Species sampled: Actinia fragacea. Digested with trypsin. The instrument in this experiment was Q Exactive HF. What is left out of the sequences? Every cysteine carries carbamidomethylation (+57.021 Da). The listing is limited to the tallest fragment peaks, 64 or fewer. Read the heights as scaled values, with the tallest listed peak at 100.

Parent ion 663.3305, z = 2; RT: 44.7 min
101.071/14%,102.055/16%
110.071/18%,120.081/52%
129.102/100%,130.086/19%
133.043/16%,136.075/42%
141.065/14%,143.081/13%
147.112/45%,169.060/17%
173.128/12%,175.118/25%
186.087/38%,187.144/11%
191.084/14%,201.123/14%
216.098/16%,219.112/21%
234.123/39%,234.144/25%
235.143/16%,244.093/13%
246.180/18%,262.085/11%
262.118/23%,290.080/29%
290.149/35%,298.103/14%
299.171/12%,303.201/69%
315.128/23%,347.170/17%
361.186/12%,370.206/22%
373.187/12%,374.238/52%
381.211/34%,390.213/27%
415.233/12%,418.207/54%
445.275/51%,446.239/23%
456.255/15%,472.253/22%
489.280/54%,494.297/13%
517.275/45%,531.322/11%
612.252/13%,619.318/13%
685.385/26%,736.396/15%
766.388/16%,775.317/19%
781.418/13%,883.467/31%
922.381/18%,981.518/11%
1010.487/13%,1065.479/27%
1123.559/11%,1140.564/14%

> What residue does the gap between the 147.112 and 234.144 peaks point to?
The step is 87.032; serine (S) has residue mass 87.032 and matches it.

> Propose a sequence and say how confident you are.
ANEQFNQIFSK
Estimated probability: 99%

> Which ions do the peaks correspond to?
imm. Q	101.07
imm. E	102.06
imm. F	120.08
y1-H2O+	129.10
y1-NH3+	130.09
y1+	147.11
b2-NH3+	169.06
b2+	186.09
y2+	234.14
b3-NH3+	298.10
b3+	315.13
y3+	381.21
y4+	494.30
y6+	736.40
y7+	883.47
y9+	1140.56

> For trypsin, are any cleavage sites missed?
No missed sites.

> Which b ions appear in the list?
b2 and b3.

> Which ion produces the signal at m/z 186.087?
m/z 186.087: b2+, the first 2 residues (AN), charge 1+.